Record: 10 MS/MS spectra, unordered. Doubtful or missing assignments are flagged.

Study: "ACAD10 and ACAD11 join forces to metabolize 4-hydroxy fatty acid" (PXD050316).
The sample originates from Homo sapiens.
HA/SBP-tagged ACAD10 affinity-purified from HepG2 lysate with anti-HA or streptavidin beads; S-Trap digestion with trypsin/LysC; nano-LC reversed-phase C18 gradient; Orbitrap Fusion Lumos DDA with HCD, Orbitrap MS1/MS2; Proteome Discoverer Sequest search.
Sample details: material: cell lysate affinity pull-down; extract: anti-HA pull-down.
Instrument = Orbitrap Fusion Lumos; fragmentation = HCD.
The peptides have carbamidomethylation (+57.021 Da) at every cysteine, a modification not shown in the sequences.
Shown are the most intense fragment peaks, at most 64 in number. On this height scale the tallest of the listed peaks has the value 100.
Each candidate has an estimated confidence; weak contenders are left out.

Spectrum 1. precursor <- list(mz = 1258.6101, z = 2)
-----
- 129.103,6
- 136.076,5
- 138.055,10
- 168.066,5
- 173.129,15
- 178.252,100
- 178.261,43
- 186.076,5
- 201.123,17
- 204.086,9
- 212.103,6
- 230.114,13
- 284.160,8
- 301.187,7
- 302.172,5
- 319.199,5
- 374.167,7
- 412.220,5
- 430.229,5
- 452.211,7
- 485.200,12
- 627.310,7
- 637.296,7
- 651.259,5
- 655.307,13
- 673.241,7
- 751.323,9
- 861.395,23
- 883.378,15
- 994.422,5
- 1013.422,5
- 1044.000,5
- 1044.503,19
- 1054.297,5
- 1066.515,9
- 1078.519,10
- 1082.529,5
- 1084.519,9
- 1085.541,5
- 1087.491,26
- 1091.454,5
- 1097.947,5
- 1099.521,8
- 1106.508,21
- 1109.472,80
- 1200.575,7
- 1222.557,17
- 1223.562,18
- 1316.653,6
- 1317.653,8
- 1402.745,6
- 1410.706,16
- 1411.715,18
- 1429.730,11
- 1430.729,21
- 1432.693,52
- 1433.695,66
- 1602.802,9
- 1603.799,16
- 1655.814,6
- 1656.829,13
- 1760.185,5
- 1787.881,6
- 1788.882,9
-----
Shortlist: unassigned

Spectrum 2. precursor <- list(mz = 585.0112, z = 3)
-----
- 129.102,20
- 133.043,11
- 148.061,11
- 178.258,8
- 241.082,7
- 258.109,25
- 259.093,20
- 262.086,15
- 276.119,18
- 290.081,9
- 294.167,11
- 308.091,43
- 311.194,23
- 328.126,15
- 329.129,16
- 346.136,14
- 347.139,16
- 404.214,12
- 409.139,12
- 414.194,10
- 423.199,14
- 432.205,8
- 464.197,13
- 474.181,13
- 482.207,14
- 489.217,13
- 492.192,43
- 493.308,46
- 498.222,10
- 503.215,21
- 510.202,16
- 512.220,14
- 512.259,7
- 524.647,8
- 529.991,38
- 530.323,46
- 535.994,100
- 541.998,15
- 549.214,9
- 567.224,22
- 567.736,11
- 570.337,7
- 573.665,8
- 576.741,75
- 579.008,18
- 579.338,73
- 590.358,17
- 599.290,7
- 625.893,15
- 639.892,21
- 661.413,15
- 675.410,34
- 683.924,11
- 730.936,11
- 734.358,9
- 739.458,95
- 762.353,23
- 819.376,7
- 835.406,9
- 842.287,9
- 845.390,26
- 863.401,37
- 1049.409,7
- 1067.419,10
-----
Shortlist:
#1 RAGKVRGQTPKVAKQE	0.90
Modified residues: none
Protein: Ubiquitin-like FUBI-ribosomal protein eS30 fusion protein (FAU, P62861)
Explained peaks:
148.061 y1
276.119 y2
404.214 y3
590.358 b11^2+
639.892 b12^2+
675.410 b13^2+
739.458 b14^2+
258.109 y2-18
259.093 y2-17
579.008 p-18^3+
579.338 p-17^3+

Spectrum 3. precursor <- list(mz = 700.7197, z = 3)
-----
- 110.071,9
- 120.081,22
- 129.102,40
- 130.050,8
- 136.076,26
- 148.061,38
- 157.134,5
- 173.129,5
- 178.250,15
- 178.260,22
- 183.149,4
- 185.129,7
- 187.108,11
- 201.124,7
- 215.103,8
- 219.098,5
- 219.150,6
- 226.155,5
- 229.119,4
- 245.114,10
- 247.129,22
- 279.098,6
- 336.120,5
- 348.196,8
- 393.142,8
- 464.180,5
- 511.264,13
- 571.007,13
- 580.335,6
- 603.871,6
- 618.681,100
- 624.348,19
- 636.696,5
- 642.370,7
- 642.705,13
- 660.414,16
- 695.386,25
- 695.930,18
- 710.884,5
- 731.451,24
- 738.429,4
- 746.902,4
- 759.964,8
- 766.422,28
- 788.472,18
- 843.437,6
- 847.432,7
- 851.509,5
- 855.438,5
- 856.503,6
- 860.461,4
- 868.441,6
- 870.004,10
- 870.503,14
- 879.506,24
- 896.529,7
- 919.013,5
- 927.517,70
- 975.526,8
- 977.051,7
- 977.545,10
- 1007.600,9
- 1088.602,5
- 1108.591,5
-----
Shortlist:
#1 RN[Ammonia-loss]GLSLAALKKALAAGGYDVE	0.70
Explained peaks:
148.061 y1
247.129 y2
511.264 b5
624.348 b6
695.386 b7
348.196 b7^2+
766.422 b8
879.506 b9
1007.600 b10
603.871 b12^2+
660.414 b13^2+
695.930 b14^2+
731.451 b15^2+
759.964 b16^2+
788.472 b17^2+
870.004 b18^2+
927.517 b19^2+
977.051 b20^2+
130.050 y1-18
229.119 y2-18
738.429 a8
851.509 a9
157.134 internal-LA-28
173.129 internal-LS-28
185.129 internal-LA
187.108 internal-DV-28
201.124 internal-LS
215.103 internal-DV
279.098 internal-YD
336.120 internal-GYD
393.142 internal-GGYD
136.076 imm Y
870.503 b18^2+ isotope
977.545 b20^2+ isotope

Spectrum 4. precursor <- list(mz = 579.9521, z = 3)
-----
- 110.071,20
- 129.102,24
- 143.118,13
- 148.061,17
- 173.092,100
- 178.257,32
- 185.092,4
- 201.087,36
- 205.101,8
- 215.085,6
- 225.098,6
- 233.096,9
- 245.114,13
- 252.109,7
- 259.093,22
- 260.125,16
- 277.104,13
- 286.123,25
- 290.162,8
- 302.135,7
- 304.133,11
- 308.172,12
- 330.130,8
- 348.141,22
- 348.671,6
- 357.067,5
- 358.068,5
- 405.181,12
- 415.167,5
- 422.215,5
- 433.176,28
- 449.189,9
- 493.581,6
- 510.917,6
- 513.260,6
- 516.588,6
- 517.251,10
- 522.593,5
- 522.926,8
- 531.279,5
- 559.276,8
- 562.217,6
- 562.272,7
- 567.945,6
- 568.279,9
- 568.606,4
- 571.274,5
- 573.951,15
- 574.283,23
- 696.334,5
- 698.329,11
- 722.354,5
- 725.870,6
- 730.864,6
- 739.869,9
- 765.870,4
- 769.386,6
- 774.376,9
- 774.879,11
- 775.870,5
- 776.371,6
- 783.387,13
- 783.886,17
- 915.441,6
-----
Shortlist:
#1 GLHNHHTEKSLSHSPG	0.90
Modified residues: none
Explained peaks:
173.092 y2
260.125 y3
308.172 b3
422.215 b4
559.276 b5
696.334 b6
348.671 b6^2+
571.274 b10^2+
739.869 b13^2+
783.387 b14^2+
290.162 b3-18
562.272 b10-18^2+
730.864 b13-18^2+
774.376 b14-18^2+
143.118 a2
531.279 a5
573.951 p-18^3+
574.283 p-17^3+
110.071 imm H
774.879 b14-18^2+ isotope
783.886 b14^2+ isotope

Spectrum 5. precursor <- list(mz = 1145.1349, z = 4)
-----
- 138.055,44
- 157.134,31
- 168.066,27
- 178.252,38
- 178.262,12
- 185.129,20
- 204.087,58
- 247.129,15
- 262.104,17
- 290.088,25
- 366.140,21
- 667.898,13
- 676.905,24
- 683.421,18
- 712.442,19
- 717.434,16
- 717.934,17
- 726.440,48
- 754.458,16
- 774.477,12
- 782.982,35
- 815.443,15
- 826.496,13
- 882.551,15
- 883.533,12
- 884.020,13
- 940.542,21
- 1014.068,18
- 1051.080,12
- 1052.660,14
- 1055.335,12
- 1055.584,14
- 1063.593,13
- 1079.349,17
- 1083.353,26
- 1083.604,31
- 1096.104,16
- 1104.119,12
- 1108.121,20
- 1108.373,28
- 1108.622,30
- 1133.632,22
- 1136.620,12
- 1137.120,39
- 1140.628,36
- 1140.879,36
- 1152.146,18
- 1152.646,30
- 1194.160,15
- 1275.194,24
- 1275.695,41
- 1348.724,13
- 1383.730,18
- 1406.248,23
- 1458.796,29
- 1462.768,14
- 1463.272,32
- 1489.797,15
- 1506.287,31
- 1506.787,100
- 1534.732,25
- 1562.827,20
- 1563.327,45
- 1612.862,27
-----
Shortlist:
#1 AITQIRAKGLQTAVLSNNFYLPNQKSFLPLDRKQFDVIVE isolated at M+2	0.90
Modified residues: none
Protein: Acyl-CoA dehydrogenase family member 10 (ACAD10, Q6JQN1)
Explained peaks:
247.129 y2
1133.632 y9
1458.796 y12
1137.120 y19^2+
1275.194 y21^2+
1348.724 y22^2+
1462.768 y24^2+
1506.287 y25^2+
1562.827 y26^2+
185.129 b2
683.421 b6
754.458 b7
882.551 b8
1052.660 b10
676.905 b13^2+
726.440 b14^2+
782.982 b15^2+
826.496 b16^2+
940.542 b18^2+
1014.068 b19^2+
1152.146 b21^2+
667.898 b13-18^2+
717.434 b14-18^2+
157.134 a2
717.934 b14-18^2+ isotope
1152.646 b21^2+ isotope
1275.695 y21^2+ isotope
1463.272 y24^2+ isotope
1506.787 y25^2+ isotope
1563.327 y26^2+ isotope

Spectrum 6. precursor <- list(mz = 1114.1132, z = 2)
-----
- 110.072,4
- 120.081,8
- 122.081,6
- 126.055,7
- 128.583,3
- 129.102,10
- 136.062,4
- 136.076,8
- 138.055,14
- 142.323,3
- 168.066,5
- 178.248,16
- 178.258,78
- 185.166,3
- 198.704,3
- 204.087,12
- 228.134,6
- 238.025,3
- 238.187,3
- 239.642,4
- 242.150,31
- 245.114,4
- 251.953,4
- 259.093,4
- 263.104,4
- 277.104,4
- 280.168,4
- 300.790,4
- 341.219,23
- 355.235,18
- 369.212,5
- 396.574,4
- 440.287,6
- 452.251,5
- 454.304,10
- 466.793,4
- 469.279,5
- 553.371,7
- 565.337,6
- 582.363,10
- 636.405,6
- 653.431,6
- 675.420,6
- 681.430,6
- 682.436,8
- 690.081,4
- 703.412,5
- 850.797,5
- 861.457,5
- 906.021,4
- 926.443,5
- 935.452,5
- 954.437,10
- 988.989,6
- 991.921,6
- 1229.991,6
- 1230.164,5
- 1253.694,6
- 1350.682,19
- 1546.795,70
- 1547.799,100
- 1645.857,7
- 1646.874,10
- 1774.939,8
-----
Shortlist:
#1 LQLVQVPVPVTVPVATTSVEE, carrying a sodium ion in place of a proton (+21.982 Da) at an undetermined site	0.40
Explained peaks:
954.437 y9
1350.682 y13
1546.795 y15
1645.857 y16
242.150 b2
355.235 b3
454.304 b4
582.363 b5
681.430 b6
565.337 b5-17
653.431 a6
341.219 internal-QLV
369.212 internal-PVAT
440.287 internal-LVQV
469.279 internal-QLVQ
1547.799 y15 isotope
1646.874 y16 isotope

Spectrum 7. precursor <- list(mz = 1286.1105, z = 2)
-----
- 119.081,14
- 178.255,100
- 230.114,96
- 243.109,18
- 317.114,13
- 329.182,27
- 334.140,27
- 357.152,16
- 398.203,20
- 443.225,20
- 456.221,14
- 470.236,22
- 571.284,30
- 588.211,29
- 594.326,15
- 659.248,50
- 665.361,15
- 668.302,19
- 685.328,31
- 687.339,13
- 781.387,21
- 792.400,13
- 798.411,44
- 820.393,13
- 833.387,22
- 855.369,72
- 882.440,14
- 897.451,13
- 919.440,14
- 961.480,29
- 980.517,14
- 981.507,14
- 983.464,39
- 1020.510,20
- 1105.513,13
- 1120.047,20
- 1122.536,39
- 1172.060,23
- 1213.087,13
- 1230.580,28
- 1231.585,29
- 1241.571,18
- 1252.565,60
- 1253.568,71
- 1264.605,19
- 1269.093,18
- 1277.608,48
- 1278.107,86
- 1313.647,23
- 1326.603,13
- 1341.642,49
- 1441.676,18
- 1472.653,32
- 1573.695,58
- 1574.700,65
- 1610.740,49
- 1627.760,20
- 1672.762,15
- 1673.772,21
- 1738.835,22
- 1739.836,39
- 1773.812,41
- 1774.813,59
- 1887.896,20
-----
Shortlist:
#1 TQVNQNITVTGYPGDKPVATMWE and a sodium ion in place of a proton (+21.982 Da), position not fixed by the fragments	0.90
Protein: Glutamyl endopeptidase (sspA, P0C1U8)
Explained peaks:
334.140 y2
833.387 y7
961.480 y8
1252.565 y11
1472.653 y13
1573.695 y14
1672.762 y15
1773.812 y16
230.114 b2
329.182 b3
443.225 b4
571.284 b5
685.328 b6
798.411 b7
1610.740 b15
1738.835 b16
668.302 b6-17
781.387 b7-17
882.440 b8-17
980.517 b9-18
981.507 b9-17
1277.608 p-17^2+
357.152 internal-NQN
456.221 internal-VNQN
470.236 internal-QVNQ
1253.568 y11 isotope
1278.107 p-17^2+ isotope
1574.700 y14 isotope
1673.772 y15 isotope
1739.836 b16 isotope
1774.813 y16 isotope

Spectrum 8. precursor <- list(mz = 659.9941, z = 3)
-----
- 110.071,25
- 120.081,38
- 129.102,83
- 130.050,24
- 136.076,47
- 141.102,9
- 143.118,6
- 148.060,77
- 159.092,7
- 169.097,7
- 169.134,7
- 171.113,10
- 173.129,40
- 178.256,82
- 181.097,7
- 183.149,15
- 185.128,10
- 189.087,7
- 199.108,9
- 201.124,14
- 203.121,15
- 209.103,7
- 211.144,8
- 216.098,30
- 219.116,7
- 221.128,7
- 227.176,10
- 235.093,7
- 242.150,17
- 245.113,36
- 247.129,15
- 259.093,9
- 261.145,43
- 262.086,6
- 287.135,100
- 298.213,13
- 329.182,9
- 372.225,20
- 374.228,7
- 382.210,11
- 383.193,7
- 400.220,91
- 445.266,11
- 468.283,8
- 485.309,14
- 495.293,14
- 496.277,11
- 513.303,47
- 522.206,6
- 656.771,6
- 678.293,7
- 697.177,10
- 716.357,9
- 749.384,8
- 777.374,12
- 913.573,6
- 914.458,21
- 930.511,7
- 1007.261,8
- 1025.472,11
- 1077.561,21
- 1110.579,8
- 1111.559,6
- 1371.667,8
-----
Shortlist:
#1 KTVDSQGPTPVCTPTFLE isolated at M+1	0.90
Modified residues: only the fixed ones
Protein: MKI67 FHA domain-interacting nucleolar phosphoprotein (NIFK, Q9BYG3)
Explained peaks:
148.060 y1
261.145 y2
716.357 b7
914.458 b9
1110.579 b11
1371.667 b13
130.050 y1-18
120.081 imm F

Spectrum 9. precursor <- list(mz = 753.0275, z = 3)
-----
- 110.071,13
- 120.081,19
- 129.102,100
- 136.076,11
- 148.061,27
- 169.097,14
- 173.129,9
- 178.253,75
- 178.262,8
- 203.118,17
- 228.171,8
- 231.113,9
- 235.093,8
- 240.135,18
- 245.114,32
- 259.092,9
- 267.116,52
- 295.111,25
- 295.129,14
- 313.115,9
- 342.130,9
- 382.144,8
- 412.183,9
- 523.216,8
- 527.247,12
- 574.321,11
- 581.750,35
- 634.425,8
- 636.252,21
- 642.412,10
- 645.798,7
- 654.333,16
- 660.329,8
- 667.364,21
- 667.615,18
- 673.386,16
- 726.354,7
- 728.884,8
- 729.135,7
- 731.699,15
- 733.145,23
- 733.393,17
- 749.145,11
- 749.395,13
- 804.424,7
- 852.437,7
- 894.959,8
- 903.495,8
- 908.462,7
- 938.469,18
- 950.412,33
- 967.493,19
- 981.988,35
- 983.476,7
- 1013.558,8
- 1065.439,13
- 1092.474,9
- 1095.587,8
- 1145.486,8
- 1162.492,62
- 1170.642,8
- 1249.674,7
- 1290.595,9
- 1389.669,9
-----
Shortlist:
#1 M[Oxidation]FSSSAKIVKPN[Deamidated]GEKPDEFE	0.99
Modified residues: oxidation on M1 and deamidation on N12
Protein: Small ribosomal subunit protein eS7 (RPS7, P62081)
Explained peaks:
148.061 y1
295.129 y2
636.252 y5
950.412 y8
1065.439 y9
1162.492 y10
581.750 y10^2+
1290.595 y11
645.798 y11^2+
894.959 y16^2+
938.469 y17^2+
295.111 b2
382.144 b3
967.493 b9
1095.587 b10
654.333 b12^2+
981.988 b18^2+
231.113 b2-64
804.424 b8-64
903.495 b9-64
267.116 a2
731.699 p-64^3+
228.171 internal-VK
342.130 internal-PDE
527.247 internal-PN[Deamidated]GEK
120.081 imm F

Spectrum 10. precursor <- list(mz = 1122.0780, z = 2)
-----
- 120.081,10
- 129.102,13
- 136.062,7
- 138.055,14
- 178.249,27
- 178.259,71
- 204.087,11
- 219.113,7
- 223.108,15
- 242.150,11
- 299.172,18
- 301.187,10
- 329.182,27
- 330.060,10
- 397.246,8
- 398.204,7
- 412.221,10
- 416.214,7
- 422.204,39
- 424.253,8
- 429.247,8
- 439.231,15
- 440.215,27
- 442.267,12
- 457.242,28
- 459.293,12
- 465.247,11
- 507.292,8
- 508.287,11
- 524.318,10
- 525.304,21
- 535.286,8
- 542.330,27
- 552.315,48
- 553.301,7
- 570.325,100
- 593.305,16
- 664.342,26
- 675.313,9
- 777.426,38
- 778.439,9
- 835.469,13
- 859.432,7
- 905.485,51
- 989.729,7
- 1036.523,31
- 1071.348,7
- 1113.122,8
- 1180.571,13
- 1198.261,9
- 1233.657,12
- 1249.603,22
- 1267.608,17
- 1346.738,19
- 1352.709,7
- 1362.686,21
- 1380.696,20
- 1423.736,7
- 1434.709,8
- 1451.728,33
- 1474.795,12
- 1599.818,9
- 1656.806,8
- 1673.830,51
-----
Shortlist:
#1 GTGLQIPPAAQQALQMSGSLAFG	0.90
Modified residues: none
Protein: RNA-binding protein 39 (RBM39, Q14498)
Explained peaks:
223.108 y2
1673.830 y17
329.182 b4
457.242 b5
570.325 b6
835.469 b9
1233.657 b13
1346.738 b14
1474.795 b15
1656.806 y17-17
439.231 b5-18
440.215 b5-17
552.315 b6-18
553.301 b6-17
301.187 a4
429.247 a5
542.330 a6
299.172 internal-GLQ
465.247 internal-PPAAQ
593.305 internal-PPAAQQ
120.081 imm F